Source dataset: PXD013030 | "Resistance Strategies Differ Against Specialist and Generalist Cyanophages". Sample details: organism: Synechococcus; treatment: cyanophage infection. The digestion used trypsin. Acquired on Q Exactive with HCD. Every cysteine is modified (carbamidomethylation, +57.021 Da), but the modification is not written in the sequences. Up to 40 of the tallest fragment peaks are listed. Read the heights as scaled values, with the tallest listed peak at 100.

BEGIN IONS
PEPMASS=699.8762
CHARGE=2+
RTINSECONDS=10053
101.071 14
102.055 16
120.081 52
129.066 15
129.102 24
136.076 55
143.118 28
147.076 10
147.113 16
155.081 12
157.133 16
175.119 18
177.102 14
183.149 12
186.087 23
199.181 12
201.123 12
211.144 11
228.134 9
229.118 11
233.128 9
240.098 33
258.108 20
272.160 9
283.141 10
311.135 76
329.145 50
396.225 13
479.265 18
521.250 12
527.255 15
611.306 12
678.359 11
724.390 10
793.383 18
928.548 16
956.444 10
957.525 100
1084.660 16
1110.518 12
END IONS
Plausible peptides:
1) EQAIPEELAALSK (fairly confident, 90%)
Theoretical neutral mass: 1397.7402 Da | Share of listed intensity explained: 46% | Cleavages seen: 4 of 12 | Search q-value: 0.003 | Order taken from the database: E1-Q2, P5-S12
Peak labels: 101.07: imm. Q | 102.06: a1 | 129.10: y1-H2O | 147.11: y1 | 240.10: b2-H2O | 258.11: b2 | 272.16: internal ALS | 311.14: b3-H2O | 329.15: b3 | 479.27: y9(2+) | 611.31: internal PEELAA | 957.53: y9